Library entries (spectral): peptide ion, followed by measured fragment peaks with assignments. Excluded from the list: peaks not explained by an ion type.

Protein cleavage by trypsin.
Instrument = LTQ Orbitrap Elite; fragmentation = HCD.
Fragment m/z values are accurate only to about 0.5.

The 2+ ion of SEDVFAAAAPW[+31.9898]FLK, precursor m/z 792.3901
147.09 9 = y1;
188.99 19 = a2;
217.08 33 = b2;
314.07 6 = b3-H2O;
332.11 100 = b3;
403.16 22 = a4;
407.31 58 = y3;
413.21 15 = b4-H2O;
431.17 14 = b4;
550.27 14 = a5;
560.28 10 = b5-H2O;
621.41 13 = a6;
625.45 12 = y4;
649.43 10 = b6;
692.39 6 = a7;
722.48 49 = y5;
723.43 16 = y5 isotope;
864.52 23 = y7;
865.50 10 = y7 isotope;
935.50 27 = y8;
936.48 16 = y8 isotope;
1006.59 31 = y9;
1007.55 25 = y9 isotope;
1153.67 49 = y10;
1154.67 14 = y10 isotope;
1367.79 6 = y12
ID confidence: very likely, 90%